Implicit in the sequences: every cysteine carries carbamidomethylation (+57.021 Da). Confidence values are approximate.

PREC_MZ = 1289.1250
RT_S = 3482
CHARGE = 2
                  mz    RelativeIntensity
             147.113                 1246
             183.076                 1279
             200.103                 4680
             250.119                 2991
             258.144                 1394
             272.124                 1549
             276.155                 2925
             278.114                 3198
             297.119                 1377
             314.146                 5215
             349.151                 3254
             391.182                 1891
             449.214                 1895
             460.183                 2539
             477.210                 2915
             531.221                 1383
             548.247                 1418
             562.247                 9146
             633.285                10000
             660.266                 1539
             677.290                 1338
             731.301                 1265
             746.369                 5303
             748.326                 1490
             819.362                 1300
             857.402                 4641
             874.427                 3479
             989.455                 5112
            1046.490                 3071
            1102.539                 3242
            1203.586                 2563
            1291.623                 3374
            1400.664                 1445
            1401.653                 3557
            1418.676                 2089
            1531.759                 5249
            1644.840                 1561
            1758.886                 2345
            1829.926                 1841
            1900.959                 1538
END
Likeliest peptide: AQNYAEAANLLQSTLDQLAGNDEK (confidence 0.99)
Modifications: none | Monoisotopic mass: 2576.2354 Da | Bonds covered: 20 of 23 | Observed mass: 2576.235 Da
Annotation: 147.113 -> y1, 276.155 -> y2, 391.182 -> y3, 562.247 -> y5, 633.285 -> y6, 746.369 -> y7, 874.427 -> y8, 989.455 -> y9, 1102.539 -> y10, 1203.586 -> y11, 1418.676 -> y13, 1531.759 -> y14, 1644.840 -> y15, 1758.886 -> y16, 1829.926 -> y17, 1900.959 -> y18, 200.103 -> b2, 314.146 -> b3, 477.210 -> b4, 548.247 -> b5, 677.290 -> b6, 748.326 -> b7, 819.362 -> b8, 1046.490 -> b10, 258.144 -> y2-H2O, 857.402 -> y8-NH3, 1400.664 -> y13-H2O, 1401.653 -> y13-NH3, 183.076 -> b2-NH3, 297.119 -> b3-NH3, 460.183 -> b4-NH3, 531.221 -> b5-NH3, 660.266 -> b6-NH3, 731.301 -> b7-NH3, 449.214 -> a4, 250.119 -> int(NY-CO), 272.124 -> int(AEA), 278.114 -> int(NY), 349.151 -> int(NYA)

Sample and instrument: The sample comes from Prevotella intermedia ATCC 25611 = DSM 20706. Experimental condition: strain: ATCC 25611; medium: brain-heart infusion and tryptic soy broth with hemin, vitamin K and cysteine; time: 24 h growth. Enzymatic digestion was performed using trypsin. Instrument used: Orbitrap Fusion Lumos.